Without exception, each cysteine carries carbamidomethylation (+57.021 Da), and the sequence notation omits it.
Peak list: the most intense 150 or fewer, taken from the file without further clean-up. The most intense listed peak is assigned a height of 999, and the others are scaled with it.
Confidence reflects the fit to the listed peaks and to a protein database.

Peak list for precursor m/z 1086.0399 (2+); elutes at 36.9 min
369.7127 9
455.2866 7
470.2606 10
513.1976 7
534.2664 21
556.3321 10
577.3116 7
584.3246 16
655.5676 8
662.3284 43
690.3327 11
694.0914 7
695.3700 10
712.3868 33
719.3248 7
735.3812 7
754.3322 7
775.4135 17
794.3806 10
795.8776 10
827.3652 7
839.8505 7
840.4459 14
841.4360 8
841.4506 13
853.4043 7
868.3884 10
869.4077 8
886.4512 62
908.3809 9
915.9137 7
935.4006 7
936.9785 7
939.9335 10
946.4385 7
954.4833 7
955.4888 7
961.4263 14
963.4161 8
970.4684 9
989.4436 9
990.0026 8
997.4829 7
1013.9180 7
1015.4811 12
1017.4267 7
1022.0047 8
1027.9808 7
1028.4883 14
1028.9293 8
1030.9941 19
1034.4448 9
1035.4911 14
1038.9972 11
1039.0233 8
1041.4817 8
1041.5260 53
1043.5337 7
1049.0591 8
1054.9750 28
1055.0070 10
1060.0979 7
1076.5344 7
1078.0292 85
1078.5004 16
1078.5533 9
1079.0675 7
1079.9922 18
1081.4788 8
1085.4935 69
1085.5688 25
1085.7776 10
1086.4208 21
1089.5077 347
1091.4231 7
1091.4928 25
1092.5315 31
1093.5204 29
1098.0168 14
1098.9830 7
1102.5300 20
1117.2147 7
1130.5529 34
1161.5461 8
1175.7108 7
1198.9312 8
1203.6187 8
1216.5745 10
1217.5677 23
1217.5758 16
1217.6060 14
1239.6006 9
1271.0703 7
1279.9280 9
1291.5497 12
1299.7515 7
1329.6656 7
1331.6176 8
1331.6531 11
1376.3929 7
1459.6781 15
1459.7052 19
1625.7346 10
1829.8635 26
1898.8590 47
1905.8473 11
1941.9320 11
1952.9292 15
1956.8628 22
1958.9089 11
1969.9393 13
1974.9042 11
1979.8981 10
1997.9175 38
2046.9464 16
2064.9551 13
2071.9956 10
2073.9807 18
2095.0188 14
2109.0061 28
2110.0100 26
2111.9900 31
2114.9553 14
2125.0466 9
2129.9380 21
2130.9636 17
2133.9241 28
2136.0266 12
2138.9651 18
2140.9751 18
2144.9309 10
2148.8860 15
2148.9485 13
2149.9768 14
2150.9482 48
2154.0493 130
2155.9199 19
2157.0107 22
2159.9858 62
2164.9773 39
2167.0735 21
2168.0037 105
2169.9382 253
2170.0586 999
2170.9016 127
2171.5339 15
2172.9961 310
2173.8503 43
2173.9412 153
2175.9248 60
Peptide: VLEEIQQNSPEEIQQQMK (strong)
Share of listed intensity explained: 10%; Bonds covered: 11 of 17; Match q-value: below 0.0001; Organism: Chryseobacterium nematophagum; Neutral mass: 2170.065 Da; Order taken from the database: E4-I5, P10-E12, Q15-K18
What each peak is:
534.2664 y4
556.3321 a5
584.3246 b5
662.3284 y5
695.3700 b6-NH3
712.3868 b6
775.4135 y6
794.3806 y13++
840.4459 b7
841.4506 b7 iso1
886.4512 y7-H2O
954.4833 b8
955.4888 b8 iso1
1015.4811 y8-H2O
1027.9808 y17-NH3++
1028.4883 y17-NH3++ iso1
1041.5260 b9
1130.5529 y9
1217.5758 y10
1331.6176 y11
1459.6781 y12
1829.8635 y15
1958.9089 y16
2071.9956 y17

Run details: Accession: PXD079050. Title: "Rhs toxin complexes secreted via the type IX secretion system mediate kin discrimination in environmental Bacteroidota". The sample under study is from Chryseobacterium nematophagum. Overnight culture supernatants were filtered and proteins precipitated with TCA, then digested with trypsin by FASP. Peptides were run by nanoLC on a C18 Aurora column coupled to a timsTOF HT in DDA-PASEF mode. The proteins underwent trypsin digestion. Which instrument? timsTOF HT.